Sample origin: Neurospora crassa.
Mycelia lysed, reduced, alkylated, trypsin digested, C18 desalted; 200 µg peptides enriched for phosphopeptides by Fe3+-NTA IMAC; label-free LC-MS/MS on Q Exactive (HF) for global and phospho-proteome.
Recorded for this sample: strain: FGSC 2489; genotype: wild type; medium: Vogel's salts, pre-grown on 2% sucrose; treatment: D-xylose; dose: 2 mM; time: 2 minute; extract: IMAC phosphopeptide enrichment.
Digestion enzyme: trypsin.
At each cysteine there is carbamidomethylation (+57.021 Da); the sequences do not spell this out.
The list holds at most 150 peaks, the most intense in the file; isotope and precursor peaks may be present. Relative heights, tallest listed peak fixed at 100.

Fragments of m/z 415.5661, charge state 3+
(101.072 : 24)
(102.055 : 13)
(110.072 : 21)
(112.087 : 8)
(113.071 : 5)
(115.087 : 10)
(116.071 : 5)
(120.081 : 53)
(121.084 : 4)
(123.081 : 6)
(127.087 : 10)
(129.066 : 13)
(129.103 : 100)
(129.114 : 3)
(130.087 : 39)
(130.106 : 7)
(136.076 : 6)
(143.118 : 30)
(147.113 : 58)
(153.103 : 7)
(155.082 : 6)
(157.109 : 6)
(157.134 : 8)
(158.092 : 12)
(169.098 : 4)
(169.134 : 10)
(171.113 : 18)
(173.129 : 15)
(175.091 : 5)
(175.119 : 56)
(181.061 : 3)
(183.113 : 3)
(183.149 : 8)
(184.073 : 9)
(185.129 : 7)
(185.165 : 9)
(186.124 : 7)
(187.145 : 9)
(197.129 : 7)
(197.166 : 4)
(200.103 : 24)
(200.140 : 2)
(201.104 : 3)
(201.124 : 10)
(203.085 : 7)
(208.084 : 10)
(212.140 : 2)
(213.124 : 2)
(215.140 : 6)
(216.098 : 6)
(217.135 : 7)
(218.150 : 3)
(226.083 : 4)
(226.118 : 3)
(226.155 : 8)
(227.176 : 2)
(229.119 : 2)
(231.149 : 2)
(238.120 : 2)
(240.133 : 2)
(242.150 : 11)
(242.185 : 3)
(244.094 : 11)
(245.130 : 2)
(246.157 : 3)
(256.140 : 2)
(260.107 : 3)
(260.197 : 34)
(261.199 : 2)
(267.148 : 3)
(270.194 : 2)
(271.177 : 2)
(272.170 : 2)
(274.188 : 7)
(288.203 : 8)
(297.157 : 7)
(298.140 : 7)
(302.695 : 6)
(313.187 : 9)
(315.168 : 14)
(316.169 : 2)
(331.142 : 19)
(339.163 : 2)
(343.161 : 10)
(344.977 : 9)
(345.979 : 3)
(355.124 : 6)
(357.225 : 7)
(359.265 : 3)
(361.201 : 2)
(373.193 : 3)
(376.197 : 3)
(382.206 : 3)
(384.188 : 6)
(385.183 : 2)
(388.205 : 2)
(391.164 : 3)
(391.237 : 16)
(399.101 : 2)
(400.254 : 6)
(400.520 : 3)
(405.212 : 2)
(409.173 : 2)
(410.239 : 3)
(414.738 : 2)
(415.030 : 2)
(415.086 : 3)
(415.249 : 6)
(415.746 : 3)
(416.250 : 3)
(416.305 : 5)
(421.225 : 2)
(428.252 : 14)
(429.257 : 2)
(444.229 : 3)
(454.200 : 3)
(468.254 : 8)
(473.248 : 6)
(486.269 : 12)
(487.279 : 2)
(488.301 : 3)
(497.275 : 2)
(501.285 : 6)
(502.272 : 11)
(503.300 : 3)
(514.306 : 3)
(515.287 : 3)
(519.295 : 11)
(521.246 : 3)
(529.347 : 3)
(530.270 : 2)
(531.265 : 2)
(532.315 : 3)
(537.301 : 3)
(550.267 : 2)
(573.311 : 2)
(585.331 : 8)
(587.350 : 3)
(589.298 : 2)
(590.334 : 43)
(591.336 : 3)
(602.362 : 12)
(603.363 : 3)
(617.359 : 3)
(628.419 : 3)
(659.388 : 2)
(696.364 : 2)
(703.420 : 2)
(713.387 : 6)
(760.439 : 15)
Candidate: KGELSQNEVIK
Probability: 0.99
Precursor mass error: -0.6 ppm
Protein: 2,3-bisphosphoglycerate-independent phosphoglycerate mutase (emp-6, Q7S5B2)
Residues: 93-103
Precursor neutral mass: 1243.676 Da
Marked peaks: y1+ +K at 147.113, y2+ +I at 260.197, y3+ +V at 359.265, y4+ +E at 488.301, y5+ +N at 602.362, b2+ +KG at 186.124, b3+ +E at 315.168, b4+ +L at 428.252, b5+ +S at 515.287, y1-H2O+ at 129.103, y1-NH3+ at 130.087, y2-H2O+ at 242.185, y5-NH3+ at 585.331, y6-NH3+ at 713.387, b2-NH3+ at 169.098, b3-H2O+ at 297.157, b3-NH3+ at 298.140, b4-H2O+ at 410.239, b5-H2O+ at 497.275, a4+ at 400.254, Q immonium at 101.072, E immonium at 102.055, y1-H2O+ isotope at 130.106, y2+ isotope at 261.199, b3+ isotope at 316.169, b4+ isotope at 429.257, y5+ isotope at 603.363